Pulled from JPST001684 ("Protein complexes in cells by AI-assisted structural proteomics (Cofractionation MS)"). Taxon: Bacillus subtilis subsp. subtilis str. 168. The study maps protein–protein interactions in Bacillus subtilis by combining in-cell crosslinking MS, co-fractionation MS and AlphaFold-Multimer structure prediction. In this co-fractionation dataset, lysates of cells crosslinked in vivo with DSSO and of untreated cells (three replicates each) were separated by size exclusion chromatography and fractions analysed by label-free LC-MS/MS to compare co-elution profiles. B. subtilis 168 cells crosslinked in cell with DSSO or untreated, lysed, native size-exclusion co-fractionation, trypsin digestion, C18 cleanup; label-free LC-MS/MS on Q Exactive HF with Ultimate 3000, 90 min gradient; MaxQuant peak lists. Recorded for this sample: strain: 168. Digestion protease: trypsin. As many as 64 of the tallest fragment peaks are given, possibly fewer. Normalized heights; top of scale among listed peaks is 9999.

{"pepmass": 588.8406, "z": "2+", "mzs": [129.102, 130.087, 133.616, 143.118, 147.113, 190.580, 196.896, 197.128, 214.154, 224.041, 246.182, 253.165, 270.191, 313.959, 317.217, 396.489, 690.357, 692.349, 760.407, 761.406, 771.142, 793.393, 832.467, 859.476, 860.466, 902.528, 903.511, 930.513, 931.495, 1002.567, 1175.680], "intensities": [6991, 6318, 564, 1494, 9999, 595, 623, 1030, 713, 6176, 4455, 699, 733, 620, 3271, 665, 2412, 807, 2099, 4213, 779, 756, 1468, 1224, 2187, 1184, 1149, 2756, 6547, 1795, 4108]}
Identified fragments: y1 +K at 147.113, y2 +V at 246.182, y3 +A at 317.217, b2 +LR at 270.191, b6 at 690.357, b7 +A at 761.406, b8 +V at 860.466, b9 +A at 931.495, y1-H2O at 129.102, y1-NH3 at 130.087, y8-H2O at 832.467, b2-NH3 at 253.165, a9 at 903.511
Candidate: LRGTFN[+0.9840]AVAVK (prob. 95%)
PTMs: deamidation on N6
Elemental formula: C53H89N15O15
Theoretical neutral mass: 1175.6663 Da
Mass error: +0.3 ppm
Intensity explained: 64%
Backbone bonds with an ion: 6 of 10
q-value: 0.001
Protein: Chaperonin GroEL (groEL, P28598)
Location: 265-275
Neutral mass: 1175.667 Da
Order not shown by the fragments: L1-R2, G3-N6